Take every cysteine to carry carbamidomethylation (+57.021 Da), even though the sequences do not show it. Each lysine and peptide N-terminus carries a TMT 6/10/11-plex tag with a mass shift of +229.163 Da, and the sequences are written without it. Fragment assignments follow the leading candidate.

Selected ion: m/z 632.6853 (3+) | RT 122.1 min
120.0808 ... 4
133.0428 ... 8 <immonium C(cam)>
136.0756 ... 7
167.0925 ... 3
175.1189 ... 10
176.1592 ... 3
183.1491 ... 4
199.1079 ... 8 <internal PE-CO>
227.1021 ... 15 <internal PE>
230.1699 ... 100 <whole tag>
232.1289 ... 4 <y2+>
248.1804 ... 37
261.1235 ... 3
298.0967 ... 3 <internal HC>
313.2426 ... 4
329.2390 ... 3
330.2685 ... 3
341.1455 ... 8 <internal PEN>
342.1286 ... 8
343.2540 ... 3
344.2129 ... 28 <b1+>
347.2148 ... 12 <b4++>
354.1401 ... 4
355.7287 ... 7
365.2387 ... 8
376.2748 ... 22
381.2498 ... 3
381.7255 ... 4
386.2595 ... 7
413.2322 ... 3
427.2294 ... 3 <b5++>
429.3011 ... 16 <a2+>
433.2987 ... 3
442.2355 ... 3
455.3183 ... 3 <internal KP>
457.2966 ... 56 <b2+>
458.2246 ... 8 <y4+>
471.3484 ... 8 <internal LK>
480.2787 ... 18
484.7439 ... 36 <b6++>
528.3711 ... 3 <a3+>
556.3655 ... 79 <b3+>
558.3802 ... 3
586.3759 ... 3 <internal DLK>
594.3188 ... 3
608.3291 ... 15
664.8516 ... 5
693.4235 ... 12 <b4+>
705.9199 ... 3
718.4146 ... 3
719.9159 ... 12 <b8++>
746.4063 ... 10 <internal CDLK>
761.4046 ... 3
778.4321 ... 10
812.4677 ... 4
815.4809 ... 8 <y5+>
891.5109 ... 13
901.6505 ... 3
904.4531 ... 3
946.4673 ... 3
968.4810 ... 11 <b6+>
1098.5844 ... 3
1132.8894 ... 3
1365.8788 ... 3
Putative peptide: NIVHCDLKPENV
Estimated confidence: 99%
Modifications: only the fixed ones
Calculated monoisotopic mass: 1895.0341 Da
Error: +0.0 ppm
Bond coverage: 9 of 11
Precursor neutral mass: 1895.034 Da
Cleavage: one end was not made by the enzyme
Residues whose order the peaks leave open: P9-E10, N11-V12

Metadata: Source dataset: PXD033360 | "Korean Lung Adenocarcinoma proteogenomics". Material from Homo sapiens was analysed. The sample: material: lung tissue; clinical group: never-smoker lung adenocarcinoma without EGFR or ALK alteration; extract: tryptic peptides, high-pH reversed-phase fraction, global proteome; fraction: 17. Cleaved with trypsin. The instrument was Q Exactive, and the fragmentation method was HCD.